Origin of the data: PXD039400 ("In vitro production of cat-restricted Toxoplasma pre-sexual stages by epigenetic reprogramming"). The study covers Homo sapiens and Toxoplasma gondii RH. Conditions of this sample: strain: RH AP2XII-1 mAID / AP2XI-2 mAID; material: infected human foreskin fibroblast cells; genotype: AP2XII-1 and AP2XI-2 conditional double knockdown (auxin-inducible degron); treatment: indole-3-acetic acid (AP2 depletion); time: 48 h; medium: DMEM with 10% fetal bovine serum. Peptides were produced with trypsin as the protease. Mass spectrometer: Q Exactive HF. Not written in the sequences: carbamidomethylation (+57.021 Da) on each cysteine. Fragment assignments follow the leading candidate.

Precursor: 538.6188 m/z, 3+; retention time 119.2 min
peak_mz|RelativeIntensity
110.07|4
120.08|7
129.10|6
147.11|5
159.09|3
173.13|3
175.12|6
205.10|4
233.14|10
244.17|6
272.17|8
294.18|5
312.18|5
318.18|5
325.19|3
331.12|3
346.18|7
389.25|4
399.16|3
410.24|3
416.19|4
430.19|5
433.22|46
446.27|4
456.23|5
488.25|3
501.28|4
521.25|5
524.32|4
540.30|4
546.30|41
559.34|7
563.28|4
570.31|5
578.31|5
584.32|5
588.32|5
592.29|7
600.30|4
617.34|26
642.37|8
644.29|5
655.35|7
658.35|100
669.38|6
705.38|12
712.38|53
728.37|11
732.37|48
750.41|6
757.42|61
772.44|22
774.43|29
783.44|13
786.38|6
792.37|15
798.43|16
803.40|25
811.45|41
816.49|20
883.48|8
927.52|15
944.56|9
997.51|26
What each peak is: 712.38 -> b7, 732.37 -> y7, 433.22 -> y4, 811.45 -> b8, 546.30 -> y5, 997.51 -> b10, 617.34 -> y6, 803.40 -> y8, 655.35 -> b6, 346.18 -> y3, 175.12 -> y1, 786.38 -> y8-NH3, 584.32 -> b5, 416.19 -> y4-NH3, 600.30 -> y6-NH3, 159.09 -> W immonium
Leading candidate: KPTWAAGVADALSGNR
Estimated confidence: 99%
Next best: none
PTMs: none; Error: +1.5 ppm; Matched intensity: 41%; Cleavages seen: 10 of 15; Measured neutral mass: 1612.835 Da; Residues the ladder does not order: K1-A5, G14-N15
Probable co-eluting peptide: FGLVGLSEPR, charge 2, m/z 537.80; its peaks: 205.10 -> b2, 272.17 -> y2, 318.18 -> b3, 488.25 -> y4, 658.35 -> y6, 757.42 -> y7